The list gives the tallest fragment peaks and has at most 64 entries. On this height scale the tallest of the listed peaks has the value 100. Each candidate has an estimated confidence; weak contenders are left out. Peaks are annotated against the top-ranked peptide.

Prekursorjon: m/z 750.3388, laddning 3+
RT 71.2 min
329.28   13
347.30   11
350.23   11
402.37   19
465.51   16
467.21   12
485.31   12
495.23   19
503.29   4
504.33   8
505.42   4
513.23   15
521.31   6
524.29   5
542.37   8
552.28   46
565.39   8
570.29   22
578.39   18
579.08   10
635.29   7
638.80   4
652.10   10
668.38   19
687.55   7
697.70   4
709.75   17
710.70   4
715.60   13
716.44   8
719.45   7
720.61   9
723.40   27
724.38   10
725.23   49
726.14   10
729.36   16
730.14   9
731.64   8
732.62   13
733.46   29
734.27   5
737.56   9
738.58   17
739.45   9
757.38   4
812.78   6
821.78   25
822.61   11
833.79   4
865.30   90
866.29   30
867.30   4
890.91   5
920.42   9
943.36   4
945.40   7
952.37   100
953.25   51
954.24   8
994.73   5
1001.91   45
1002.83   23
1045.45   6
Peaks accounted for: 504.33 y4, 578.39 y10²⁺, 821.78 y14²⁺, 865.30 y15²⁺, 952.37 y16²⁺, 1001.91 y17²⁺, 347.30 b3, 709.75 b12²⁺, 503.29 b4-H2O, 652.10 y11²⁺ or b11-H2O²⁺
Suggested sequence: C(+57.02)SVC(+71.04)SEPIM(+15.99)PEPGRDETVR
Chance of being right: 70%
Measured neutral mass: 2247.995 Da

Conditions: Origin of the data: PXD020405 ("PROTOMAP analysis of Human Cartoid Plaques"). The biological source of the sample is Homo sapiens. Sample details: material: carotid atherosclerotic plaque tissue; clinical group: carotid atherosclerosis; method: SDS-PAGE in-gel tryptic digest, label-free LC-MS/MS; fraction: gel band 7. The protease here was trypsin. Precursor fragmentation: CID. Fragment masses are of low resolution, good to about 0.5 m/z.